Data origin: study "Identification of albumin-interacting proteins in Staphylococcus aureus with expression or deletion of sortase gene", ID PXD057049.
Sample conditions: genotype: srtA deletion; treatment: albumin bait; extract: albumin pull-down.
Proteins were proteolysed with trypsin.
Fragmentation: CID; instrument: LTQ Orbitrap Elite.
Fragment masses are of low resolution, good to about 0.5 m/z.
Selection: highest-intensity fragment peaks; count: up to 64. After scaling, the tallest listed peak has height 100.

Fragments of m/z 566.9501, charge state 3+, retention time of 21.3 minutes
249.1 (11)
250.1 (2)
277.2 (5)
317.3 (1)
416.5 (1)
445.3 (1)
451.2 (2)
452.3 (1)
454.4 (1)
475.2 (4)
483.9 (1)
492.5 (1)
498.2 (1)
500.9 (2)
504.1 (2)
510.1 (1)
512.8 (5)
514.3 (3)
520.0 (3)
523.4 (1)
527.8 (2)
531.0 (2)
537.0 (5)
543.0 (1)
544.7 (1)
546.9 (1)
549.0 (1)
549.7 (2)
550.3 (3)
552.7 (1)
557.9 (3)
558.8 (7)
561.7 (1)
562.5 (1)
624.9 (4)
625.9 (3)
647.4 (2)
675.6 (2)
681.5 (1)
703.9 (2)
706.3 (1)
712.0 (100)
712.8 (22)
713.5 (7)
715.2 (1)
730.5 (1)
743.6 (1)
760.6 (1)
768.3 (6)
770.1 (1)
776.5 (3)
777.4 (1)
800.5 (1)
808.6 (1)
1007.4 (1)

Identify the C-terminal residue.
Lysine, written K.

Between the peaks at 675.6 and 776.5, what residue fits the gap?
A residue mass of 101.0, that of threonine (T), matches the observed gap of 100.9.

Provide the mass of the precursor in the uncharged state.
It comes to 1697.828 Da, via (m/z − 1.00728) × 3.

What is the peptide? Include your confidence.
YIC[+71.0371]DNQDTISSKLK - 0.90

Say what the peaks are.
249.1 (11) a2+
250.1 (2) unassigned
277.2 (5) b2+
317.3 (1) unassigned
416.5 (1) unassigned
445.3 (1) unassigned
451.2 (2) unassigned
452.3 (1) unassigned
454.4 (1) unassigned
475.2 (4) unassigned
483.9 (1) unassigned
492.5 (1) unassigned
498.2 (1) unassigned
500.9 (2) unassigned
504.1 (2) unassigned
510.1 (1) unassigned
512.8 (5) unassigned
514.3 (3) unassigned
520.0 (3) unassigned
523.4 (1) unassigned
527.8 (2) unassigned
531.0 (2) unassigned
537.0 (5) unassigned
543.0 (1) unassigned
544.7 (1) unassigned
546.9 (1) unassigned
549.0 (1) unassigned
549.7 (2) unassigned
550.3 (3) unassigned
552.7 (1) unassigned
557.9 (3) unassigned
558.8 (7) unassigned
561.7 (1) unassigned
562.5 (1) unassigned
624.9 (4) y11++
625.9 (3) unassigned
647.4 (2) unassigned
675.6 (2) y6+
681.5 (1) unassigned
703.9 (2) unassigned
706.3 (1) unassigned
712.0 (100) y12++
712.8 (22) unassigned
713.5 (7) unassigned
715.2 (1) unassigned
730.5 (1) unassigned
743.6 (1) unassigned
760.6 (1) unassigned
768.3 (6) unassigned
770.1 (1) unassigned
776.5 (3) y7+
777.4 (1) y7+ isotope
800.5 (1) unassigned
808.6 (1) unassigned
1007.4 (1) unassigned

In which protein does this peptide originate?
Albumin (ALB, P02769, Bos taurus), residues 286 to 299.

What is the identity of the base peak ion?
m/z 712.0, ion y12++, the last 12 residues (CDNQDTISSKLK), charge 2+.